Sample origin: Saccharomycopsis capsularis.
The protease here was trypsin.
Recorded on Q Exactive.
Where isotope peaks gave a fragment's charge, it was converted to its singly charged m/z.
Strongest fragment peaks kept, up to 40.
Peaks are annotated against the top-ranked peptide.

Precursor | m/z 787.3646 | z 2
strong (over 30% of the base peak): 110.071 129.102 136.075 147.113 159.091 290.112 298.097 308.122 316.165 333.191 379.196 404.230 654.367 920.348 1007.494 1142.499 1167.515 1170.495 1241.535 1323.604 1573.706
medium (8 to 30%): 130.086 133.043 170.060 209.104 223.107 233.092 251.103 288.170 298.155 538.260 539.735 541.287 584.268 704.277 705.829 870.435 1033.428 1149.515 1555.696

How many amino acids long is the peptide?
13 amino acid residues.

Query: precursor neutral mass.
Evaluating 2 × (m/z − 1.00728) gives 1572.715 Da.

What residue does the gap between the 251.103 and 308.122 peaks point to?
The match is glycine (G): gap 57.019, residue mass 57.021.

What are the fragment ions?
- 110.071: imm H
- 333.191: y2
- 1170.495: b10
- 1573.706: prec
- 136.075: imm Y
- 290.112: b3-H2O
- 1241.535: b11
- 404.230: y3
- 129.102: y1-H2O
- 1142.499: a10
- 147.113: y1
- 1167.515: y9
- 159.091: imm W
- 920.348: b8
- 1323.604: y11
- 308.122: b3
- 298.097: int C[+57.0215]H
- 654.367: y5
- 1007.494: y8
- 316.165: y2-NH3
- 584.268: y9²⁺
- 130.086: y1-NH3
- 223.107: a2
- 133.043: imm C(cam)
- 870.435: y7
- 251.103: b2
- 705.829: y12²⁺
- 233.092: b2-H2O
- 704.277: b6
- 1149.515: y9-H2O
- 541.287: y4
- 209.104: int HA
- 1033.428: b9

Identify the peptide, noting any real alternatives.
YSGVC[+57.0215]HTDLHAWK
Assignment confidence: very high, 99%

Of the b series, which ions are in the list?
b2, b3, b6, b8, b9, b10 and b11.